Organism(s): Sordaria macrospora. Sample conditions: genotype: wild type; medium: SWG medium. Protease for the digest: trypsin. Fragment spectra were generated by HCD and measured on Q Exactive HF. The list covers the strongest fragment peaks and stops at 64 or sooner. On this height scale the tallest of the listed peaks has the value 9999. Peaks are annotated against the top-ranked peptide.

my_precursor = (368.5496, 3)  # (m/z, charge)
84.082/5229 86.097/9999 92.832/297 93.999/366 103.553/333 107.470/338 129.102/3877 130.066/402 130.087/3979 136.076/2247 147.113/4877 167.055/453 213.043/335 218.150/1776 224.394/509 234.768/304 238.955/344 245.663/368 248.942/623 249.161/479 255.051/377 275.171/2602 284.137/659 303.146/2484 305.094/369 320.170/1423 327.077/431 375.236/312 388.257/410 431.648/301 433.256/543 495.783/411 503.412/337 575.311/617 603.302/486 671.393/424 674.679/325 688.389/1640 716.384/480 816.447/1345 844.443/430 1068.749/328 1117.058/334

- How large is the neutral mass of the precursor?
  A neutral mass of 1102.627 Da follows from (m/z − 1.00728) × 3.

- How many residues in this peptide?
  Residue count: 9.

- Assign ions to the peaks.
  y1 +K: 147.113
y2 +A: 218.150
y3 +G: 275.171
y4 +L: 388.257
y6 +PW: 671.393
y8++ +YR: 495.783
b3 +LYR: 433.256
b5 +PW: 716.384
y1-H2O: 129.102
y1-NH3: 130.087
a2: 249.161
int. YR: 320.170
int. YRPW: 603.302
immonium K-NH3: 84.082
immonium L/I: 86.097
immonium Y: 136.076

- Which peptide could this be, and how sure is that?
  {"LYRPWLGAK": "99%"}

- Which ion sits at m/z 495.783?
  The peak at m/z 495.783 is assigned to y8++, which represents the last 8 residues (YRPWLGAK), charge 2+.